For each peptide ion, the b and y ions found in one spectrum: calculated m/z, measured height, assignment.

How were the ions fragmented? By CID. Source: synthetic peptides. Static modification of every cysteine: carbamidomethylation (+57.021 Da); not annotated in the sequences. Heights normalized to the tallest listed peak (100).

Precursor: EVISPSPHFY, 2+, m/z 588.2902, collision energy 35
1) 182.08 / 1 "y1"
2) 229.12 / 10 "b2"
3) 329.15 / 1 "y2"
4) 342.20 / 7 "b3"
5) 374.18 / 15 "y6++"
6) 417.69 / 20 "y7++"
7) 424.22 / 1 "b8++"
8) 429.23 / 9 "b4"
9) 466.21 / 2 "y3"
10) 474.23 / 10 "y8++"
11) 497.75 / 1 "b9++"
12) 523.77 / 1 "y9++"
13) 526.29 / 1 "b5"
14) 563.26 / 9 "y4"
15) 613.32 / 1 "b6"
16) 650.29 / 5 "y5"
17) 710.37 / 1 "b7"
18) 747.35 / 100 "y6"
19) 834.38 / 48 "y7"
20) 847.43 / 1 "b8"
21) 947.46 / 20 "y8"
22) 994.50 / 1 "b9"
23) 1046.53 / 1 "y9"

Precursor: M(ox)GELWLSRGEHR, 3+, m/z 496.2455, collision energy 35
1) 156.59 / 1 "y2++"
2) 175.12 / 8 "y1"
3) 205.06 / 13 "b2"
4) 221.11 / 1 "y3++"
5) 249.62 / 2 "y4++"
6) 312.18 / 11 "y2"
7) 327.68 / 5 "y5++"
8) 334.11 / 22 "b3"
9) 371.19 / 20 "y6++"
10) 427.73 / 45 "y7++"
11) 441.22 / 5 "y3"
12) 447.19 / 12 "b4"
13) 498.24 / 1 "y4"
14) 520.77 / 70 "y8++"
15) 577.31 / 100 "y9++"
16) 588.28 / 7 "b10++"
17) 633.27 / 12 "b5"
18) 641.84 / 33 "y10++"
19) 654.34 / 2 "y5"
20) 656.81 / 9 "b11++"
21) 670.35 / 53 "y11++"
22) 741.38 / 1 "y6"
23) 746.35 / 2 "b6"
24) 833.39 / 9 "b7"
25) 854.46 / 1 "y7"
26) 1175.55 / 1 "b10"

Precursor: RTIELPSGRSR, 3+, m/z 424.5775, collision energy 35
1) 175.12 / 5 "y1"
2) 186.12 / 1 "b3++"
3) 238.14 / 1 "y4++"
4) 250.65 / 1 "b4++"
5) 258.16 / 24 "b2"
6) 262.15 / 2 "y2"
7) 281.66 / 2 "y5++"
8) 307.19 / 1 "b5++"
9) 330.18 / 21 "y6++"
10) 355.71 / 1 "b6++"
11) 371.24 / 6 "b3"
12) 386.72 / 100 "y7++"
13) 399.23 / 2 "b7++"
14) 418.25 / 18 "y3"
15) 451.25 / 2 "y8++"
16) 475.27 / 2 "y4"
17) 500.28 / 48 "b4"
18) 505.79 / 3 "b9++"
19) 507.79 / 5 "y9++"
20) 549.31 / 5 "b10++"
21) 558.31 / 18 "y10++"
22) 562.31 / 4 "y5"
23) 613.37 / 14 "b5"
24) 659.36 / 5 "y6"
25) 710.42 / 1 "b6"
26) 772.44 / 1 "y7"
27) 797.45 / 1 "b7"
28) 854.47 / 1 "b8"
29) 901.48 / 1 "y8"
30) 1010.57 / 1 "b9"
31) 1014.57 / 1 "y9"
32) 1115.62 / 1 "y10"

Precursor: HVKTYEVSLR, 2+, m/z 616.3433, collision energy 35
1) 175.12 / 7 "y1"
2) 237.13 / 27 "b2"
3) 288.20 / 12 "y2"
4) 302.18 / 2 "y5++"
5) 315.17 / 3 "b5++"
6) 365.23 / 4 "b3"
7) 375.24 / 6 "y3"
8) 429.23 / 3 "b7++"
9) 434.23 / 3 "y7++"
10) 466.28 / 4 "b4"
11) 474.30 / 15 "y4"
12) 498.28 / 12 "y8++"
13) 529.29 / 28 "b9++"
14) 547.81 / 19 "y9++"
15) 603.35 / 11 "y5"
16) 629.34 / 4 "b5"
17) 758.38 / 7 "b6"
18) 766.41 / 12 "y6"
19) 857.45 / 5 "b7"
20) 867.46 / 40 "y7"
21) 944.48 / 10 "b8"
22) 995.55 / 100 "y8"
23) 1057.57 / 17 "b9"
24) 1094.62 / 7 "y9"

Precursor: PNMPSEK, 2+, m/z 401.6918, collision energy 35
1) 147.11 / 8 "y1"
2) 212.10 / 72 "b2"
3) 230.62 / 3 "y4++"
4) 276.16 / 3 "y2"
5) 296.14 / 2 "y5++"
6) 343.14 / 37 "b3"
7) 353.17 / 1 "y6++"
8) 363.19 / 9 "y3"
9) 440.20 / 2 "b4"
10) 460.24 / 97 "y4"
11) 527.23 / 3 "b5"
12) 591.28 / 100 "y5"
13) 656.27 / 13 "b6"
14) 705.32 / 70 "y6"

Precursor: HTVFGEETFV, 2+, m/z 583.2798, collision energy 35
1) 239.11 / 1 "b2"
2) 265.15 / 13 "y2"
3) 336.16 / 1 "b6++"
4) 338.18 / 3 "b3"
5) 366.20 / 5 "y3"
6) 400.68 / 1 "b7++"
7) 451.21 / 20 "b8++"
8) 485.25 / 4 "b4"
9) 495.24 / 10 "y4"
10) 524.74 / 100 "b9++"
11) 542.27 / 1 "b5"
12) 624.29 / 1 "y5"
13) 671.31 / 13 "b6"
14) 681.31 / 2 "y6"
15) 800.36 / 12 "b7"
16) 828.38 / 5 "y7"
17) 901.41 / 40 "b8"
18) 927.45 / 1 "y8"
19) 1028.49 / 1 "y9"
20) 1048.47 / 15 "b9"